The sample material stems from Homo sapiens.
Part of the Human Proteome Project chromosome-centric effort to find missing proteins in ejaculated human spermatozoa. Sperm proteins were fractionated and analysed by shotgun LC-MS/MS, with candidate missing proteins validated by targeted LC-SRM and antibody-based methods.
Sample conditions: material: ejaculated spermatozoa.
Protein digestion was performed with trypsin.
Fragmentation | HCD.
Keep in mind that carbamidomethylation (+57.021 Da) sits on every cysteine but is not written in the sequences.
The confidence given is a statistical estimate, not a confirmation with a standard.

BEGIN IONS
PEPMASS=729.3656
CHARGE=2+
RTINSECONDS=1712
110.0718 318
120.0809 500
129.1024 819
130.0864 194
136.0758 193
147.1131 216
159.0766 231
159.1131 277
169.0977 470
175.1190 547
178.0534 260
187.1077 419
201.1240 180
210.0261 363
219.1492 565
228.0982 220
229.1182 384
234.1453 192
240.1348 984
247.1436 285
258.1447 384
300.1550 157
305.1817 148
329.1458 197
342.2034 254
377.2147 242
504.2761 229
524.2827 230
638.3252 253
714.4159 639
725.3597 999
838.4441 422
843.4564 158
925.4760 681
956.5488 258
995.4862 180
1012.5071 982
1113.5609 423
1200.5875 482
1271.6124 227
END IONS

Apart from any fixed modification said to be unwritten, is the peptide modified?
Negative.

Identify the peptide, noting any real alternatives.
1) VSASTSSISNFTTR: confident

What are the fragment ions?
120.0809 [immonium F], 159.0766 [int. SA], 159.1131 [a2], 169.0977 [b2-H2O], 175.1190 [y1], 187.1077 [b2], 201.1240 [int. SI], 240.1348 [b3-H2O], 258.1447 [b3], 377.2147 [y3], 524.2827 [y4], 638.3252 [y5], 725.3597 [y6], 838.4441 [y7], 925.4760 [y8], 995.4862 [y9-NH3], 1012.5071 [y9], 1113.5609 [y10], 1200.5875 [y11], 1271.6124 [y12]

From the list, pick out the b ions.
b2 and b3.